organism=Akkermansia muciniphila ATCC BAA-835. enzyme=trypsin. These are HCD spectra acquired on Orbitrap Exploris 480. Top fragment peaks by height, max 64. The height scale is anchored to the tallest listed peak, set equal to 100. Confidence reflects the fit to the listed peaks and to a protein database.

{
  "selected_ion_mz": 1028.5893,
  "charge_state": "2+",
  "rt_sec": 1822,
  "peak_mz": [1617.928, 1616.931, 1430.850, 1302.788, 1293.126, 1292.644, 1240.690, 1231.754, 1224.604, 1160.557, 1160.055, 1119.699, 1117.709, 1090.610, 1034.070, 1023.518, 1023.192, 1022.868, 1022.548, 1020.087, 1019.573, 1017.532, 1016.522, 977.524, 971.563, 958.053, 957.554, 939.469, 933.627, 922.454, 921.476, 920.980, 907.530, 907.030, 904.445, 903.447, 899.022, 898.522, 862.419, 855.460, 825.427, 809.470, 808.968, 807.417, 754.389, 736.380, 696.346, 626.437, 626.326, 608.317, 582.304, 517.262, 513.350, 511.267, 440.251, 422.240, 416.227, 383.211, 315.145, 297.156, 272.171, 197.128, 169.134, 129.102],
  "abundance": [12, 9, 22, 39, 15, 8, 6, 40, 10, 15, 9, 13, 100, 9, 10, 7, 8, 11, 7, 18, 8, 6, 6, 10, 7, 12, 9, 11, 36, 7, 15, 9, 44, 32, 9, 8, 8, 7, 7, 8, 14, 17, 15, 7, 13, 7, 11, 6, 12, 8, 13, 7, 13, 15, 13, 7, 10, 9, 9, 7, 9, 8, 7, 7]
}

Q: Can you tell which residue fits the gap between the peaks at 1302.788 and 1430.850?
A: The gap comes to 128.062. The residue that fits is glutamine (Q), residue mass 128.059.

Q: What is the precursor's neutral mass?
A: It comes to 2055.164 Da, via (m/z − 1.00728) × 2.

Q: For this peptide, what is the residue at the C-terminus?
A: That is proline (P).

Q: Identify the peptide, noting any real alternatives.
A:
1) AATPVWQANPSPPIILKRP (confidence 99%)

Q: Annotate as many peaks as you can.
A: y2 (272.171) | y4 (513.350) | y5 (626.437) | y8 (933.627) | y10 (1117.709) | y11 (1231.754) | y12 (1302.788) | y13 (1430.850) | y14 (1616.931) | y14++ (808.968) | y16++ (907.030) | y17++ (957.554) | b5 (440.251) | b6 (626.326) | b7 (754.389) | b8 (825.427) | b9 (939.469) | y16-NH3++ (898.522) | b5-H2O (422.240) | b6-H2O (608.317) | b7-H2O (736.380) | b8-H2O (807.417) | int. PV-CO (169.134) | int. PV (197.128) | int. WQ (315.145) | int. PVW (383.211) | int. PVWQ (511.267) | int. PVWQA (582.304) | int. PVWQAN (696.346) | y14++ isotope (809.470) | y16-NH3++ isotope (899.022) | y16++ isotope (907.530) | y17++ isotope (958.053) | y14 isotope (1617.928)